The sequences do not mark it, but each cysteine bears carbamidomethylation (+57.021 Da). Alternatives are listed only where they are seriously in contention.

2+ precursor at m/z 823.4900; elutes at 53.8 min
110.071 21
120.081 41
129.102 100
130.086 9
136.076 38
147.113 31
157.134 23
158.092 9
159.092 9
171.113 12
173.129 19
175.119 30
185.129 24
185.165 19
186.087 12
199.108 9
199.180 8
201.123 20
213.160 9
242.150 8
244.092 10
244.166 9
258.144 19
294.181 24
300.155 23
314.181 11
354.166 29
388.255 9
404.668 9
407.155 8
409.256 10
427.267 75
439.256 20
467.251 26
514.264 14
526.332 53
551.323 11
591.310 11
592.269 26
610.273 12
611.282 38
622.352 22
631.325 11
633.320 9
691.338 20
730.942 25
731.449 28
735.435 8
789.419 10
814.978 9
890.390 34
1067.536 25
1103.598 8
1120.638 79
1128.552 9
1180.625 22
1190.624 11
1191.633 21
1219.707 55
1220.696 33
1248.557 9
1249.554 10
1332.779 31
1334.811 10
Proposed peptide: NAKLVGQSIIAYLQK 0.90
Chemical formula: C75H128N20O21 | Matched intensity: 47% | Backbone bonds with an ion: 9 of 14 | Protein match: Coatomer subunit alpha (COPA, P53621) | Measured neutral mass: 1644.965 Da
What each peak is: 129.10 = y1-H2O | 130.09 = y1-NH3 | 136.08 = Y immonium | 147.11 = y1 | 158.09 = a2 | 186.09 = b2 | 258.14 = y2-NH3 | 314.18 = b3 | 388.26 = y3 | 409.26 = b4-H2O | 427.27 = b4 | 526.33 = b5 | 551.32 = y4 | 622.35 = y5 | 730.94 = y13^2 | 731.45 = y13^2+i | 735.44 = y6 | 814.98 = parent-NH3^2 | 1103.60 = y10-NH3 | 1120.64 = y10 | 1219.71 = y11 | 1332.78 = y12

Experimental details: The material is from Homo sapiens. Digestion enzyme: trypsin. Which fragmentation method? HCD.